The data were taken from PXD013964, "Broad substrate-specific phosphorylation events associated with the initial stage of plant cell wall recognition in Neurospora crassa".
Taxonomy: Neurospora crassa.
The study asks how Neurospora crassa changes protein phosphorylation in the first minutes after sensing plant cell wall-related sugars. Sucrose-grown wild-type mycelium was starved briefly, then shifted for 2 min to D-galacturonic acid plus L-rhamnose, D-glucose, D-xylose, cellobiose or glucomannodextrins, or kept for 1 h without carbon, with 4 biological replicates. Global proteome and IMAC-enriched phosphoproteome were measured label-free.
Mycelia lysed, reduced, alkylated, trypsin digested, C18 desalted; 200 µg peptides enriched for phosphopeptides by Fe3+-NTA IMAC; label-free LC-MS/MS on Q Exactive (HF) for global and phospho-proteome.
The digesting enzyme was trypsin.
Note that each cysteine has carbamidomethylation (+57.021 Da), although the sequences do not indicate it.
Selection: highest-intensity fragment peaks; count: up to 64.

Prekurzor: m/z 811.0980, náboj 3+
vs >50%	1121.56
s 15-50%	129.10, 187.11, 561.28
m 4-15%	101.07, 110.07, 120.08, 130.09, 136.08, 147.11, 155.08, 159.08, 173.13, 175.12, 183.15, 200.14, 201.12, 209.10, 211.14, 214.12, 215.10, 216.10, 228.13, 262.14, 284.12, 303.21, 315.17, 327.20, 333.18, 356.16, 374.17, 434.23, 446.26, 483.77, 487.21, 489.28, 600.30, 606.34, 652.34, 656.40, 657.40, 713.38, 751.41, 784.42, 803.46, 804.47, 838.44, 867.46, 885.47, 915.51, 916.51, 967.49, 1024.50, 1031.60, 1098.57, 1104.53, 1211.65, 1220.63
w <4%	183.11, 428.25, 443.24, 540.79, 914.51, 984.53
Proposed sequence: GGKEDLLATVNLVPGESVYGEKR
ID confidence: 99%
Close rivals: nothing close
Modified residues: none | Formula: C106H175N29O36 | Precursor error: -1.3 ppm | Explained intensity: 70% | Backbone bonds with an ion: 17 of 22 | Source protein: rRNA 2'-O-methyltransferase fibrillarin (nop-1, Q9HE26) | Protein positions: 95-117 | Species: Neurospora crassa | Stretches of unproven order: G1-D5, G20-E21
Labelled peaks: 175.12 = y1, 303.21 = y2, 489.28 = y4, 652.34 = y5, 751.41 = y6, 838.44 = y7, 967.49 = y8, 1024.50 = y9, 1121.56 = y10, 561.28 = y10++, 1220.63 = y11, 916.51 = y17++, 487.21 = b5, 600.30 = b6, 713.38 = b7, 784.42 = b8, 885.47 = b9, 443.24 = b9++, 984.53 = b10, 1098.57 = b11, 1211.65 = b12, 606.34 = b12++, 1104.53 = y10-NH3, 867.46 = b9-H2O, 434.23 = b9-H2O++, 483.77 = b10-H2O++, 540.79 = b11-H2O++, 155.08 = internal PG, 173.13 = internal TV-CO, 183.11 = internal TV-H2O, 187.11 = internal SV, 200.14 = internal NL-CO, 201.12 = internal TV, 214.12 = internal VN, 228.13 = internal NL, 284.12 = internal PGE, 315.17 = internal GKE, 327.20 = internal VNL, 428.25 = internal TVNL, 136.08 = Imm-Y